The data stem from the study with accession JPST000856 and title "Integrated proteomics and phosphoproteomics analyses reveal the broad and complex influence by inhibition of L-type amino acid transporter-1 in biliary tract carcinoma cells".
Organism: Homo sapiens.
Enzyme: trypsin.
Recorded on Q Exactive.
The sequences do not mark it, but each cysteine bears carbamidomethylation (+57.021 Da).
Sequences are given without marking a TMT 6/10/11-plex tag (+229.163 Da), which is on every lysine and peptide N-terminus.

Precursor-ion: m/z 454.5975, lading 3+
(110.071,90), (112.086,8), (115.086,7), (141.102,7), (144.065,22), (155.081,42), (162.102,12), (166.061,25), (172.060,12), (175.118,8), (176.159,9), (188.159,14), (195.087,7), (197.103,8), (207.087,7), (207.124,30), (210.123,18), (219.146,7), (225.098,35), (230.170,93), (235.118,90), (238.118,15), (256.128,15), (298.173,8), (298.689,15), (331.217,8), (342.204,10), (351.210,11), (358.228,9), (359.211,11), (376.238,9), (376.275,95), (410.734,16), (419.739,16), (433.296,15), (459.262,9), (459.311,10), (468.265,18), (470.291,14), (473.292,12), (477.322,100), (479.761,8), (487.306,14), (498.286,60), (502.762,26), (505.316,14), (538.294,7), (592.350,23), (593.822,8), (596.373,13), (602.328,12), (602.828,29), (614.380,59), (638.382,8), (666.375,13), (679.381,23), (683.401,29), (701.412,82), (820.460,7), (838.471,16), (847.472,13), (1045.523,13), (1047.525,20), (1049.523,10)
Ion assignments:
112.086  immonium R-NH3
230.170  whole tag
238.118  internal PAS-H2O
256.128  internal PAS
298.173  b3-NH3²⁺
331.217  a1
342.204  b4²⁺
359.211  b1
376.275  y1
487.306  y2-H2O
498.286  b2-NH3
505.316  y2
592.350  y3
666.375  b4-NH3
679.381  y4
683.401  b4
847.472  y6
Best match: ERPASSEK 99%
Molecular formula: C52[13C]8H102N14[15N]2O19; Theoretical neutral mass: 1360.7716 Da; Precursor mass error: -0.7 ppm; Explained intensity: 31%; Backbone bonds with an ion: 6 of 7; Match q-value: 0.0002; Order taken from the database: P3-A4